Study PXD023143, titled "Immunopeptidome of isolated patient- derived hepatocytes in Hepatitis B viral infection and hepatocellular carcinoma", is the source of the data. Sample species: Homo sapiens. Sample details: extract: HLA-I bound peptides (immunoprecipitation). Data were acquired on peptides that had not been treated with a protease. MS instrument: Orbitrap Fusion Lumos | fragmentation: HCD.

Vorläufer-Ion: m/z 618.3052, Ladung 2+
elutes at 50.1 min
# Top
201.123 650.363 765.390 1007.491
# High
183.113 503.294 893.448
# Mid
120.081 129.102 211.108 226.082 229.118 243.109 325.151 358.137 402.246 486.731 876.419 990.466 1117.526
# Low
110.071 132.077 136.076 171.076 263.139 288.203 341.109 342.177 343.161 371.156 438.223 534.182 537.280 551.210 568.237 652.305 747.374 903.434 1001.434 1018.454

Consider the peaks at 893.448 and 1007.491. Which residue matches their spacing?
Gap: 114.043 | Match: asparagine (N) | Residue mass: 114.043

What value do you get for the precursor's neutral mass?
1234.596 Da, calculated as (m/z − 1.00728) × 2.

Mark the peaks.
288.20 -> y2 +RI; 402.25 -> y3 +N; 503.29 -> y4 +T; 650.36 -> y5 +F; 765.39 -> y6 +D; 893.45 -> y7 +Q; 1007.49 -> y8 +N; 229.12 -> b2 +EV; 343.16 -> b3 +N; 747.37 -> y6-18; 876.42 -> y7-17; 438.22 -> y7-18(2+); 990.47 -> y8-17; 211.11 -> b2-18; 325.15 -> b3-18; 568.24 -> b5-18; 201.12 -> a2; 243.11 -> internal NQ; 342.18 -> internal VNQ; 358.14 -> internal NQD; 120.08 -> imm F

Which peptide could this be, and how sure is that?
EVNQDFTNRI
Confidence: 99%

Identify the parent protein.
Fibrinogen alpha chain (FGA, P02671), residues 76 to 85.

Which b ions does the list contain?
b2 and b3.

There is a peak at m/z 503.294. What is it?
m/z: 503.294 | Ion: y4 | Description: the last 4 residues (TNRI), charge 1+